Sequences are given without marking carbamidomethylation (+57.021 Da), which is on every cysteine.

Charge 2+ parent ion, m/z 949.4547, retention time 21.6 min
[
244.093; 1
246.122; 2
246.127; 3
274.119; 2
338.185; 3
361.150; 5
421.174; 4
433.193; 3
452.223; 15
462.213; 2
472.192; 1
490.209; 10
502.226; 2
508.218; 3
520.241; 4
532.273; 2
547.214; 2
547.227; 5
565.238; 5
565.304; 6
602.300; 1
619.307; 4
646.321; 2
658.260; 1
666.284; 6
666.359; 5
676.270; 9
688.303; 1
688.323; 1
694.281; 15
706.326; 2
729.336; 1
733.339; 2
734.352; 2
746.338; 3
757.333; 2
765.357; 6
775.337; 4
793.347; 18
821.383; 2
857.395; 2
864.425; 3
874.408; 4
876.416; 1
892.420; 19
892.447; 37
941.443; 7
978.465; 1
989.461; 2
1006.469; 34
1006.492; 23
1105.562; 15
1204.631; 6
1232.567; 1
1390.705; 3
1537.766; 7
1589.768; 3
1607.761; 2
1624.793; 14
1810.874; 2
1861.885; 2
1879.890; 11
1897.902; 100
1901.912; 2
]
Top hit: SWSFGEVVNPETINYR - 99%
Elemental formula: C86H124N22O27; Theoretical neutral mass: 1896.9006 Da; Error: -3.0 ppm; Matched intensity: 85%; Cleavages seen: 13 of 15; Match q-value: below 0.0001; From protein: DNA-directed RNA polymerase subunit beta' (rpoC, B2UQY1); Position in protein: 35-50; Species: Akkermansia muciniphila; Measured neutral mass: 1896.895 Da
Interpreted peaks:
a2 246.122
b2 274.119
y2 338.185
b3 361.150
int. SFGE 421.174
y3 452.223
b4-H2O 490.209
b4 508.218
b5-H2O 547.227
b5 565.238
y4 565.304
a6 666.284
y5 666.359
b6-H2O 676.270
b6 694.281
a7 765.357
b7-H2O 775.337
b7 793.347
a8 864.425
b8-H2O 874.408
b8 892.420
y7 892.447
a9 978.465
y8-NH3 989.461
b9 1006.469
y8 1006.492
y9 1105.562
y10 1204.631
b11 1232.567
y12 1390.705
y13 1537.766
y14-NH3 1607.761
y14 1624.793
y15 1810.874
precursor 1897.902

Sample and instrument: Biological source: Akkermansia muciniphila ATCC BAA-835. Sample details: strain: ATCC BAA-835; treatment: monoculture; medium: BHI base medium; material: cell pellet; time: 24 h. Protein cleavage by trypsin. Mass spectrometer used: timsTOF Pro.